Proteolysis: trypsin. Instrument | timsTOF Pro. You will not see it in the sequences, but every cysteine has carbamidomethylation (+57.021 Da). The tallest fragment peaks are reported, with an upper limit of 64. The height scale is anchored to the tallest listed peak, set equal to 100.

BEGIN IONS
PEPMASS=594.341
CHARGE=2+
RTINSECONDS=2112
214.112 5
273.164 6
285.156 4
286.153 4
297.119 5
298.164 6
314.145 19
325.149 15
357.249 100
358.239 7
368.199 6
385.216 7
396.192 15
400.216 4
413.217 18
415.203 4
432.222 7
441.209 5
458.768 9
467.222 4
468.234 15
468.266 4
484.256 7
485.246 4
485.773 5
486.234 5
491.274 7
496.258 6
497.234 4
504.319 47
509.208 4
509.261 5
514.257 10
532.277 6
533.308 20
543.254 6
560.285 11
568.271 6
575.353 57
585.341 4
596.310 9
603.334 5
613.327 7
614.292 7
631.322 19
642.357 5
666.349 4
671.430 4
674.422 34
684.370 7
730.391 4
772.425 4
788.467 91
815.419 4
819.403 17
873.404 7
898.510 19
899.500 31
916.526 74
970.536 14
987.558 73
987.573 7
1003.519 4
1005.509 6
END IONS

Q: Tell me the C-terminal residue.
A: It is lysine (K).

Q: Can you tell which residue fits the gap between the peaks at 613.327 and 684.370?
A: The interval measures 71.043 and matches alanine (A), residue mass 71.037.

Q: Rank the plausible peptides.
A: TVAQNVAFPLK
Confidence: 0.99

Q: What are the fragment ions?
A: 285.156 -> int. NVA, 314.145 -> int. AQN, 357.249 -> y(3), 400.216 -> b(4), 432.222 -> int. NVAF, 458.768 -> y(8)++, 485.773 -> y(9)-NH3++, 496.258 -> b(5)-H2O, 497.234 -> b(5)-NH3, 504.319 -> y(4), 514.257 -> b(5), 575.353 -> y(5), 585.341 -> p-H2O++, 596.310 -> b(6)-NH3, 613.327 -> b(6), 666.349 -> b(7)-H2O, 674.422 -> y(6), 684.370 -> b(7), 788.467 -> y(7), 899.500 -> y(8)-NH3, 916.526 -> y(8), 970.536 -> y(9)-NH3, 987.558 -> y(9)